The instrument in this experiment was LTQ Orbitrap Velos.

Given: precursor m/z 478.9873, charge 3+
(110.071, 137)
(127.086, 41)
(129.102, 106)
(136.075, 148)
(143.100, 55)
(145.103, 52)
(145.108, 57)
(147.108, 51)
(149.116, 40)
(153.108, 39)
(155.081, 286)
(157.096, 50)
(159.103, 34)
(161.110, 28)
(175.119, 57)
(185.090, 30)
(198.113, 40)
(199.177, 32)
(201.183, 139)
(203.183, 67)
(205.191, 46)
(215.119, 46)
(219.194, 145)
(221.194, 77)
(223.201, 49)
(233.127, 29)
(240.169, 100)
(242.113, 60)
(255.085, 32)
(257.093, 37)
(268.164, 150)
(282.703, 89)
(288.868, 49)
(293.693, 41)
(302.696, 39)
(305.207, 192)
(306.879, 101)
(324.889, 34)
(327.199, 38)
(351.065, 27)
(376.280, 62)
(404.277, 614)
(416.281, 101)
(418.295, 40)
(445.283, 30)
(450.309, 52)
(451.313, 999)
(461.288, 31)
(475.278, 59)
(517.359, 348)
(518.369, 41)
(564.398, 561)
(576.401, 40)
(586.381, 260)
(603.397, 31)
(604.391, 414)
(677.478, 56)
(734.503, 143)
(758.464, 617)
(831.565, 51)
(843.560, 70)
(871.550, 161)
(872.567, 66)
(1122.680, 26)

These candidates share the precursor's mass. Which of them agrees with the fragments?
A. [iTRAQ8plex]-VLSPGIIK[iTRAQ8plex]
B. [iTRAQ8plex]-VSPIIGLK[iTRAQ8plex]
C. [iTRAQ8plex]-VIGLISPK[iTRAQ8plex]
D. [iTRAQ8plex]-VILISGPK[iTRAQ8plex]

Candidate A.

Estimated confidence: 99%
Peak annotations: 127.086 = int PG-CO, 155.081 = int PG, 157.096 = int SP-CO, 185.090 = int SP, 242.113 = int SPG, 268.164 = int PGI, 282.703 = y_2^2+, 305.207 = cleaved tag, 376.280 = a_1, 404.277 = b_1, 416.281 = y_5^2+, 451.313 = y_1, 517.359 = b_2, 518.369 = b_2 isotope, 564.398 = y_2, 576.401 = a_3, 586.381 = b_3-H2O, 604.391 = b_3, 677.478 = y_3, 734.503 = y_4, 758.464 = b_5, 843.560 = a_6, 871.550 = b_6, 872.567 = b_6 isotope